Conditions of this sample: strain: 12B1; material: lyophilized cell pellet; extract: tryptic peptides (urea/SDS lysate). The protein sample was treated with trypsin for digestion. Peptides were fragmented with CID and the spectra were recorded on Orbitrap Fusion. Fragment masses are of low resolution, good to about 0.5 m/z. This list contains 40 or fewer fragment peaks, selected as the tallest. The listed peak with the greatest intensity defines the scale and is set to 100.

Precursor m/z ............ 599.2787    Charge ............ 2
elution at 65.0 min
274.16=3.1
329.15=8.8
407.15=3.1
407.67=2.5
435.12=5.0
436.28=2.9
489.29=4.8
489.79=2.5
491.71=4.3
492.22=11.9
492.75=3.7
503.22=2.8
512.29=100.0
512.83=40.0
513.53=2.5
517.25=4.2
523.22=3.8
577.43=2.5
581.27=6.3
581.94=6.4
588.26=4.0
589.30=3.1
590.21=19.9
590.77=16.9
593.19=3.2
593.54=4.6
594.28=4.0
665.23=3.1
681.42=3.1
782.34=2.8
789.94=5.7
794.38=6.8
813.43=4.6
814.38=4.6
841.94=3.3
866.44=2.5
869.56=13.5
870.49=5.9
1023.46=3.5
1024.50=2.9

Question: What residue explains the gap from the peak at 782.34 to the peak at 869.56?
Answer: For a gap of 87.22, the match is serine (S), with residue mass 87.03.

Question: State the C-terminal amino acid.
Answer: R (arginine).

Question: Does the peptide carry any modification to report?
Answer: The answer is no.

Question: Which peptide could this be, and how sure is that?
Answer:
1. SSPGSSEFMLR, probability 95%

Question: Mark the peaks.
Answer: 782.34 y6 | 869.56 y7 +S | 512.29 y9²⁺ +PG | 329.15 b4 | 503.22 b6 +SS | 590.21 precursor-H2O²⁺ | 870.49 y7 M+1

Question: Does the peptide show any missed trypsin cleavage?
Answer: Zero.